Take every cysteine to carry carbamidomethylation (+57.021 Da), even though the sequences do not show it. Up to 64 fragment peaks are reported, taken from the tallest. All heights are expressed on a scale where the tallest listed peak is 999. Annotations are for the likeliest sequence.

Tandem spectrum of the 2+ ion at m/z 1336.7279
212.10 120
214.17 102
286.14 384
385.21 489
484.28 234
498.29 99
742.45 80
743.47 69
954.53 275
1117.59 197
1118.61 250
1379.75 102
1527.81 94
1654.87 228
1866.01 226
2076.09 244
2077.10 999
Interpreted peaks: 742.45 is y7; 954.53 is y9; 1117.59 is y10; 1379.75 is y12; 1654.87 is y15; 2076.09 is y19; 286.14 is b3; 498.29 is b5; 385.21 is int. DGLV
Proposed peptide: IDGLVVPNPLGAFYVYPDVQGLLGR
Confidence in the match: 0.90
Other candidates: none
Modifications: none | Chemical formula: C126H194N30O34 | Theoretical neutral mass: 2671.4374 Da | Error: +1.4 ppm | Matched intensity: 50% | Order not fixed by the main ion series: I1-G3, L4-V5, P7-L10, G11-F13, Y14-V15, P17-D18, V19-R25

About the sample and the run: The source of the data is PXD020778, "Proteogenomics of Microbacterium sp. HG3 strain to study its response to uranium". The analysed material came from Microbacterium sp. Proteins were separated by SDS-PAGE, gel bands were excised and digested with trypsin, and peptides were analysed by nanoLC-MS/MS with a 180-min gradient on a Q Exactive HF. Sample details: strain: HG3. Protease: trypsin. Source instrument: Q Exactive HF.